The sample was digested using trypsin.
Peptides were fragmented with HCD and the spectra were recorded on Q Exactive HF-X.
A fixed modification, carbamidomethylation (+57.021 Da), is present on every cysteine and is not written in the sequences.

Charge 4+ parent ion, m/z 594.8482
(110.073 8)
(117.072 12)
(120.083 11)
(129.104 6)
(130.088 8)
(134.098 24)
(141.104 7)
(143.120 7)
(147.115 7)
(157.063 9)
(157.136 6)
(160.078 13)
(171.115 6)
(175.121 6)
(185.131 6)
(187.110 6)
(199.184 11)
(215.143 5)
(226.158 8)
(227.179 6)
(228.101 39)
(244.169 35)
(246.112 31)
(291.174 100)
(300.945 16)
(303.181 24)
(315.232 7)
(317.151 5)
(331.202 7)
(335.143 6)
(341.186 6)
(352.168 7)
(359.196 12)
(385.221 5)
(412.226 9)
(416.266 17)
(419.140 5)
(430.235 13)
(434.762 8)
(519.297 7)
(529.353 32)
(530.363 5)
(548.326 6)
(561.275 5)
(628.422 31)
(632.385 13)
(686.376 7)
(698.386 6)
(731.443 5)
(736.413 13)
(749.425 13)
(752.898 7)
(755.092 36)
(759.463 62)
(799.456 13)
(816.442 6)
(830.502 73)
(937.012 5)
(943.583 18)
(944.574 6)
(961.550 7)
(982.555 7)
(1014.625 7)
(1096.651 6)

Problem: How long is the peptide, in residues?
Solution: The peptide has 22 residues.

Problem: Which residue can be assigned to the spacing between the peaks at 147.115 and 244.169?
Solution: With a residue mass of 97.053, proline (P) matches the gap of 97.054.

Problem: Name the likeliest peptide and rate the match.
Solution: IGIDRPFPGQTVINHVLGAFPK, probability 0.90

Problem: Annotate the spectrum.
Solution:
m/z 110.07: immonium H
m/z 120.08: immonium F
m/z 129.10: y1-H2O+
m/z 130.09: y1-NH3+
m/z 143.12: a2+
m/z 147.12: y1+
m/z 171.12: b2+
m/z 226.16: y2-H2O+
m/z 244.17: y2+
m/z 385.22: int IDR
m/z 434.76: y8++
m/z 519.30: y5+
m/z 548.33: y10++
m/z 632.39: y6+
m/z 698.39: y19+++
m/z 755.09: y21+++
m/z 799.46: b7+
m/z 982.56: y9+

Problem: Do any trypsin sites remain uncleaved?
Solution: No missed sites.

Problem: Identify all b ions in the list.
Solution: b2 and b7.

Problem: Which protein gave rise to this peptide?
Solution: Peptidyl-tRNA hydrolase (pth, A0AAW9JTC1, Carnobacterium maltaromaticum), residues 131 to 152.

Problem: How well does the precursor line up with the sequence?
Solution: The calculated m/z equals 594.8351; accordingly, the error equals +22.0 ppm.